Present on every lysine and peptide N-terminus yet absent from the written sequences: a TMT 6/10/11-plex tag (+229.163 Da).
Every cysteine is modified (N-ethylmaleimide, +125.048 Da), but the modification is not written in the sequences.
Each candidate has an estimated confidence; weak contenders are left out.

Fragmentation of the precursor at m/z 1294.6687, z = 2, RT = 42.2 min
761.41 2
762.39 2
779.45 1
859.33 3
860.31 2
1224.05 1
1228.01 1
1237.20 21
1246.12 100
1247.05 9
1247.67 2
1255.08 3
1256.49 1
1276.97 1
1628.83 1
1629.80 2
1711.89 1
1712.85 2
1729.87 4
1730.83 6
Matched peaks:
y7+	859.33
b11+	1628.83
b12+ +T	1729.87
y7-H3PO4+	761.41
b12-H2O+	1711.89
b12-NH3+	1712.85
precursor-H3PO4++	1246.12
y7+ iso1	860.31
Candidates:
  KGSPVSEIGWETPPPES(+79.97)PR - tentative

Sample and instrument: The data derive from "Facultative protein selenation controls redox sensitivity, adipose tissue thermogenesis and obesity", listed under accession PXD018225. The sample was obtained from Mus musculus. The enzyme used for digestion was trypsin. Fragment spectra were generated by CID and measured on LTQ Orbitrap Velos. Fragment m/z values are accurate only to about 0.5.